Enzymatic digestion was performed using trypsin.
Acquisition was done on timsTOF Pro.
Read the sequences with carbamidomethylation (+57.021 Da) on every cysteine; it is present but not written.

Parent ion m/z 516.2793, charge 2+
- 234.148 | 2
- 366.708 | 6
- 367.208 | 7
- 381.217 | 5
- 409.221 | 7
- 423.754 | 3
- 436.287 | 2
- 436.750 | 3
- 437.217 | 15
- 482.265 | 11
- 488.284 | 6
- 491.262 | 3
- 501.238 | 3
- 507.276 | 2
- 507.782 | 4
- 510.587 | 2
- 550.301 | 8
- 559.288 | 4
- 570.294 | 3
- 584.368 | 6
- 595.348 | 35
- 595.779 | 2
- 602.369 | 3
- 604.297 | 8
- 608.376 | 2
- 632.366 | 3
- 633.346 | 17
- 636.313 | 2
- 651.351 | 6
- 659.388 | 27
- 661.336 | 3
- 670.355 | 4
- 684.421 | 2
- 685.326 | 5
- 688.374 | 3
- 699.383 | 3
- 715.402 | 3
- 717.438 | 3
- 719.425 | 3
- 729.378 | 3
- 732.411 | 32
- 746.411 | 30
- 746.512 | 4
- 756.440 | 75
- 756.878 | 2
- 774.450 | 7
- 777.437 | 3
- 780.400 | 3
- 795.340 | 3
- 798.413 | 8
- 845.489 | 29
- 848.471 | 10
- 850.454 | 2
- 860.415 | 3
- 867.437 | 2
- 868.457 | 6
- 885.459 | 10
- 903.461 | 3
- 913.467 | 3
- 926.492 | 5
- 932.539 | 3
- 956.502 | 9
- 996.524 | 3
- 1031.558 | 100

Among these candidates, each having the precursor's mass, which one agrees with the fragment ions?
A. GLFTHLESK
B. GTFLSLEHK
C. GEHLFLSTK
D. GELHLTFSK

D, sequence GELHLTFSK. Matched ions (b and y): 3 for A, 1 for B, 4 for C and 12 for D.

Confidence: 0.99
Marked peaks: y2+ (234.148); y3+ (381.217); y4+ (482.265); y5+ (595.348); y6+ (732.411); y6++ (366.708); y7+ (845.489); b4+ (437.217); b5+ (550.301); b6+ (651.351); b7+ (798.413); b8+ (885.459); b6-H2O+ (633.346); b7-H2O+ (780.400); b8-H2O+ (867.437); a4+ (409.221); precursor-H2O++ (507.276); precursor+ (1031.558)